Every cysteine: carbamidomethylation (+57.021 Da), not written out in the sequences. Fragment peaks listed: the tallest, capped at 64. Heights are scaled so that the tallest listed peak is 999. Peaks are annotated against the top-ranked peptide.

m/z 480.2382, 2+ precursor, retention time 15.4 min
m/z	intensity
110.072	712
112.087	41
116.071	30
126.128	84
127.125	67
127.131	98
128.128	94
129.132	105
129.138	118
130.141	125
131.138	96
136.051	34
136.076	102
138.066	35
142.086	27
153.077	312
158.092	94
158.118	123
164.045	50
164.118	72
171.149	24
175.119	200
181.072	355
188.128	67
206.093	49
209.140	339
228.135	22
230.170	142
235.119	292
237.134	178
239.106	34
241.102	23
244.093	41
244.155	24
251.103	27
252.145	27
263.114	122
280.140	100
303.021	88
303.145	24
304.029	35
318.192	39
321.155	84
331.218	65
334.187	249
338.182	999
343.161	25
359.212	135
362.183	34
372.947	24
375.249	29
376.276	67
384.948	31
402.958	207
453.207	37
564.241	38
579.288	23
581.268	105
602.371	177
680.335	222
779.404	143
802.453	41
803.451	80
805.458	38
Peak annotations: 175.119 (y1 +R) | 338.182 (y2 +Y) | 453.207 (y3 +D) | 581.268 (y4 +Q) | 680.335 (y5 +V) | 779.404 (y6 +V) | 181.072 (b1 +(carb)-H) | 280.140 (b2 +V) | 158.092 (y1-NH3) | 321.155 (y2-NH3) | 564.241 (y4-NH3) | 153.077 (a1) | 252.145 (a2) | 228.135 (int(VQ)) | 244.093 (int(QD)) | 343.161 (int(VQD)) | 110.072 (H immonium) | 112.087 (R-NH3 immonium) | 136.076 (Y immonium)
Ranking:
1. (carb)-HVVQDYR (99%)
Modifications: carbamylation on the N-terminus
Molecular formula: C41H62N14O13
Monoisotopic mass: 958.4621 Da
Precursor error: -0.2 ppm
Intensity explained: 49%
Backbone bonds with an ion: 6 of 6
Neutral mass: 958.462 Da
Order not fixed by the main ion series: none

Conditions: organism=Homo sapiens. Human lung cancer cell line U1810 was transfected with a miR-372-3p mimic (AAGUGC seed motif) or a control siRNA, in biological triplicate. Proteome changes were measured by TMT-10plex labelling with HiRIEF fractionation to find targets of AAGUGC-microRNAs. FASP tryptic digestion, TMT-10plex labelling, pooled and separated by HiRIEF isoelectric focusing (IPG strips), fractions run on nano C18 LC with Q Exactive, HCD MS/MS top 5. Experimental condition: strain: U1810; material: lung cancer cell line cells; time: 32 h after transfection; method: TMT-10plex, HiRIEF, Q Exactive. Digestion of the proteins employed trypsin. MS/MS fragmentation: HCD.